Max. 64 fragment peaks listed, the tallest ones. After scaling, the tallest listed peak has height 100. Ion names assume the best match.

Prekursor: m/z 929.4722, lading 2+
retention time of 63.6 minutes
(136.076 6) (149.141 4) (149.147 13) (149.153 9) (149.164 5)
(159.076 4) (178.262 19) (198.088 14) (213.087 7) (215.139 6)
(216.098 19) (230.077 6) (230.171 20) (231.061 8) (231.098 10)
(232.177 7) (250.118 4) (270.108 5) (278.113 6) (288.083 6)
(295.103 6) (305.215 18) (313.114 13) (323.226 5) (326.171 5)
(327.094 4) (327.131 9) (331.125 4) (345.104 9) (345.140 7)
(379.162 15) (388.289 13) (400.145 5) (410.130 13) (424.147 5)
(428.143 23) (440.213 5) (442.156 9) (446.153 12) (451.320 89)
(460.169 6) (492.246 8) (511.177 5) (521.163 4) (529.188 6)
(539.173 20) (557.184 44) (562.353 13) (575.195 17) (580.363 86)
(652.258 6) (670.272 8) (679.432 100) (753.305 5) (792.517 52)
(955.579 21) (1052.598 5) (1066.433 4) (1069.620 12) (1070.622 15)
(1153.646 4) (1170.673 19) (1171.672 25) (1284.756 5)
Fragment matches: [(136.076, "immonium Y"), (159.076, "int GT"), (198.088, "int TN-H2O"), (213.087, "int TE-H2O"), (215.139, "int IT"), (216.098, "int TN"), (230.077, "int DGG"), (231.061, "b2"), (231.098, "int TE"), (250.118, "int NY-CO"), (278.113, "int NY"), (288.083, "b3"), (305.215, "cleaved tag"), (327.094, "b4-H2O"), (331.125, "int DGGT"), (345.104, "b4"), (345.140, "int GGTE"), (379.162, "int TNY"), (428.143, "b5-H2O"), (446.153, "b5"), (451.320, "y1"), (492.246, "int ITNY"), (557.184, "b6-H2O"), (562.353, "y2-H2O"), (575.195, "b6"), (580.363, "y2"), (670.272, "b7-H2O"), (679.432, "y3"), (792.517, "y4"), (955.579, "y5"), (1052.598, "y6-NH3"), (1066.433, "b10"), (1069.620, "y6"), (1070.622, "y6 isotope"), (1153.646, "y7-NH3"), (1170.673, "y7"), (1171.672, "y7 isotope")]
Leading candidate: DDGGTEITNYIVEK[TMTpro] (99%)
Modified residues: a TMTpro tag on K14
Error: -1.6 ppm
Share of listed intensity explained: 76%
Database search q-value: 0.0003
From protein: Titin (Ttn, A2ASS6)
Observed mass: 1856.930 Da

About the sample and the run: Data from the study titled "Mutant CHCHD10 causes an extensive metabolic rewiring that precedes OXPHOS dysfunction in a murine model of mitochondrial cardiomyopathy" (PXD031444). The sample is from Mus musculus. Sample details: material: heart. The proteins were cleaved with trypsin. MS/MS on Orbitrap Fusion Lumos, fragmentation by HCD.